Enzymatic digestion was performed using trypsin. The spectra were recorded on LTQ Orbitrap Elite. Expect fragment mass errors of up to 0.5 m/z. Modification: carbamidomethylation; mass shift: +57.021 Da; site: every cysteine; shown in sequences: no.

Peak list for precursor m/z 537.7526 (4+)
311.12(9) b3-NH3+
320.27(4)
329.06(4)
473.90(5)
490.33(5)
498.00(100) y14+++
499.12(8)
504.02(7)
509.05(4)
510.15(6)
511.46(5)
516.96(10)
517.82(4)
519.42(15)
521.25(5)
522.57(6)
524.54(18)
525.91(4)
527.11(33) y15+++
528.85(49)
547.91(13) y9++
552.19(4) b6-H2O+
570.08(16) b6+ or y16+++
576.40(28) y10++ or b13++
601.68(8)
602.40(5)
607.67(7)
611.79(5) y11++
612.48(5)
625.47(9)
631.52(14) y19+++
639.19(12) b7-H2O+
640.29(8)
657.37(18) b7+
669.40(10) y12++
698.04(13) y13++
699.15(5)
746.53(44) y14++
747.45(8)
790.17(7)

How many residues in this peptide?
21 amino acid residues.

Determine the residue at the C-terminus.
Arginine (R)

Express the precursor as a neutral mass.
2146.981 Da [(m/z − 1.00728) × 4].

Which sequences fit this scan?
QQAGGQSPGDAGPEDREVGHR [very high, 99%]

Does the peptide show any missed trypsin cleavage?
1; cleavage was missed after R16.

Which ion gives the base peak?
m/z 498.00 is identified as y14+++, representing the last 14 residues (PGDAGPEDREVGHR), charge 3+.

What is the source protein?
Tankyrase 1 binding protein 1 (TNKS1BP1, A0A8P0NAH8), residues 1081 to 1101; the same sequence is also encoded elsewhere (other genes: 2).

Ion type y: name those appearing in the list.
y9, y11, y12, y13, y14, y15 and y19.